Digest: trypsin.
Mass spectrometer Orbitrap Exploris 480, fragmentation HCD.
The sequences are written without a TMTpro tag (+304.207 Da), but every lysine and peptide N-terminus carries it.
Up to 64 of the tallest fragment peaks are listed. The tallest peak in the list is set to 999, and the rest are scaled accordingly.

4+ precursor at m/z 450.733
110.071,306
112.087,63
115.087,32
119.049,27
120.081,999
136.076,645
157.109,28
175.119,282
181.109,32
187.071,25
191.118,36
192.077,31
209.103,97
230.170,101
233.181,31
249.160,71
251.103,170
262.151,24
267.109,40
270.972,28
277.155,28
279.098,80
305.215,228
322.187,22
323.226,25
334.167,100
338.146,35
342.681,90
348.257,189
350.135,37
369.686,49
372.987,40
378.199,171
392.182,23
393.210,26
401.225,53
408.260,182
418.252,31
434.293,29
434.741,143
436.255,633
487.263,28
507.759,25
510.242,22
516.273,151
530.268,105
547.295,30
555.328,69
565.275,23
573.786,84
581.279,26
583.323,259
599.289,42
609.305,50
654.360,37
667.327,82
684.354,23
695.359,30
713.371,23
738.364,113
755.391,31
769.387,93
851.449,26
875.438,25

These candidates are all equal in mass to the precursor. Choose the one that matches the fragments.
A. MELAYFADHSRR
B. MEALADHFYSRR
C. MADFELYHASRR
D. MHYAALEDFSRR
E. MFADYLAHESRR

E

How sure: firm
Identified fragments:
110.071 → immonium H
112.087 → immonium R-NH3
120.081 → immonium F
136.076 → immonium Y
157.109 → y1-H2O
175.119 → y1
181.109 → internal AH-CO
187.071 → internal AD
209.103 → internal AH
249.160 → internal YL-CO
251.103 → internal DY-CO
267.109 → internal HE
277.155 → internal YL
279.098 → internal DY
305.215 → intact tag
322.187 → internal LAH
334.167 → y5-NH3 2+
338.146 → internal AHE
342.681 → y5 2+
350.135 → internal ADY
369.686 → y6-NH3 2+
378.199 → y6 2+
392.182 → internal DYL
401.225 → y3-NH3
408.260 → a1
418.252 → y3
434.741 → y7 2+
436.255 → b1
507.759 → y8-NH3 2+
510.242 → internal HESR
516.273 → y8 2+
530.268 → y4-NH3
547.295 → y4
555.328 → a2
565.275 → y9-NH3 2+
573.786 → y9 2+
583.323 → b2
609.305 → y10 2+
654.360 → b3
667.327 → y5-NH3
684.354 → y5
738.364 → y6-NH3
755.391 → y6
769.387 → b4
851.449 → y7-NH3